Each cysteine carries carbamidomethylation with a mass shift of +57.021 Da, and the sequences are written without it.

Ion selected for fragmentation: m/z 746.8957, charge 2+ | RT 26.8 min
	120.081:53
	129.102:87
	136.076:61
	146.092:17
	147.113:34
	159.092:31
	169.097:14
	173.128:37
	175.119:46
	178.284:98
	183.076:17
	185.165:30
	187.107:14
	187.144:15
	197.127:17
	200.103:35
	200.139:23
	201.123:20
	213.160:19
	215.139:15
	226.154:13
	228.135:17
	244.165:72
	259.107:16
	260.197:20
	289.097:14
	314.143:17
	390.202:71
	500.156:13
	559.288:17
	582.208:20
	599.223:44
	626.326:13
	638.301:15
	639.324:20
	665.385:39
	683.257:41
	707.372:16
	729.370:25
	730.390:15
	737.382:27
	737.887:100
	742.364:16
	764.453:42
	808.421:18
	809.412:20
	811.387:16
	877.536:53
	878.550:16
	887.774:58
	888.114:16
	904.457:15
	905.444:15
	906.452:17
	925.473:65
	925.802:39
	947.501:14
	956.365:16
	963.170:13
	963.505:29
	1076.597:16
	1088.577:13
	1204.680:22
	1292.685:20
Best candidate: QCNNVLVYELLK
Confidence in the match: 0.99
Alternatives: none close
Mods: only the fixed ones
Formula: C66H109N17O20S
Precursor error: +0.9 ppm
Explained intensity: 28%
Source protein: M-phase phosphoprotein 8 (Mphosph8, Q3TYA6)
Location: 707-718
Species: Mus musculus
Neutral mass: 1491.777 Da
Residues the ladder does not order: Q1-C2, N3-V5, Y8-L10
Assigned peaks: {"129.10": "y1-H2O", "136.08": "Y immonium", "147.11": "y1", "260.20": "y2", "289.10": "b2", "500.16": "b4-NH3", "599.22": "b5-NH3", "665.39": "y5", "737.89": "prec-H2O^2", "764.45": "y6", "877.54": "y7", "1204.68": "y10"}

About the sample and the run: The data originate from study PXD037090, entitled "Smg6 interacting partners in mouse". Biological source: Mus musculus. Recorded for this sample: material: chromatoid body from testis; genotype: Smg6 germ-cell conditional knockout (Ngn3-Cre); extract: DDX4 immunoprecipitation (chromatoid body isolation). Cleaved with trypsin. Spectra were acquired by HCD fragmentation; the instrument was LTQ Orbitrap Elite.